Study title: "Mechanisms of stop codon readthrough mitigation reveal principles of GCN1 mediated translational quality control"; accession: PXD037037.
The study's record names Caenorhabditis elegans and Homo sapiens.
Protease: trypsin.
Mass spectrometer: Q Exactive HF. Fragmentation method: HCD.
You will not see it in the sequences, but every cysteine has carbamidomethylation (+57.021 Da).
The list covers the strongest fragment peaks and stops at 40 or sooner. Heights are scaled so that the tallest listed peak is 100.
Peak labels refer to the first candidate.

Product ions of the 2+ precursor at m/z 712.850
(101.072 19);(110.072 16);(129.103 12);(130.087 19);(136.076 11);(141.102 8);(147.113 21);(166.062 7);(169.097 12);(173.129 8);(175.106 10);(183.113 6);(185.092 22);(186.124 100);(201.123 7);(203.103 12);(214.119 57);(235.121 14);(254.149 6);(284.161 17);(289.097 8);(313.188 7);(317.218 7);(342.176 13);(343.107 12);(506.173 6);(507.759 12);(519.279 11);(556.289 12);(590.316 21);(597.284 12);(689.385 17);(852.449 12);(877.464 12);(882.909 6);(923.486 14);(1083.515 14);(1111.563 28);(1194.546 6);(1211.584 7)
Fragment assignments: 147.113: y1; 317.218: y3; 519.279: y5; 590.316: y6; 689.385: y7; 852.449: y8; 923.486: y9; 1083.515: y10; 1211.584: y11; 214.119: b2; 342.176: b3; 129.103: y1-H2O; 130.087: y1-NH3; 1194.546: y11-NH3; 597.284: y11-H2O 2+; 186.124: a2; 289.097: QC internal; 101.072: imm(Q); 136.076: imm(Y)
Candidate: NVQCAYVASDAVK
Match confidence: confident, 99%
Mods: only the fixed ones; Formula: C60H97N17O21S; Calculated monoisotopic mass: 1423.6766 Da; Explained intensity: 61%; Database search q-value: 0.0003; From protein: Malate dehydrogenase, mitochondrial (mdh-2, O02640); Protein positions: 275-287; Taxon: Caenorhabditis elegans; Measured neutral mass: 1423.685 Da; Order not fixed by the main ion series: N1-V2, S9-D10, A11-V12